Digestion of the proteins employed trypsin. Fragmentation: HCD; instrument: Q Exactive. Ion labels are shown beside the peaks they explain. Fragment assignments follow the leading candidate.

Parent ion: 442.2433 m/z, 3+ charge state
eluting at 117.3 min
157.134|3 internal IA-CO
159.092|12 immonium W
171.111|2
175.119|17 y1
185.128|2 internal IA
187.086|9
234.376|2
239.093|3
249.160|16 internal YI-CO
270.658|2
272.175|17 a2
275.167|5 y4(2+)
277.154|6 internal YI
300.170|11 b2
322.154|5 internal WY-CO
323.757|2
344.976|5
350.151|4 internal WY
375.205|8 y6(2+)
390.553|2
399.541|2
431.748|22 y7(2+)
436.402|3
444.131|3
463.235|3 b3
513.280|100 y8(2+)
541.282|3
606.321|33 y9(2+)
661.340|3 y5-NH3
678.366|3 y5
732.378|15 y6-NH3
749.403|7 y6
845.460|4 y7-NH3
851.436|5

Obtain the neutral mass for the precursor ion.
1323.708 Da, where the mass equals 3 times (m/z − 1.00728).

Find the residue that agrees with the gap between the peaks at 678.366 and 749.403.
Spacing 71.037 -> alanine (A), residue mass 71.037.

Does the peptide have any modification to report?
No, none.

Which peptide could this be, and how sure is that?
LWYIAEAFRR 99%

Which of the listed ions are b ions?
b2 and b3.

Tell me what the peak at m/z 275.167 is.
What appears at m/z 275.167 is y4(2+), namely the last 4 residues (AFRR), charge 2+.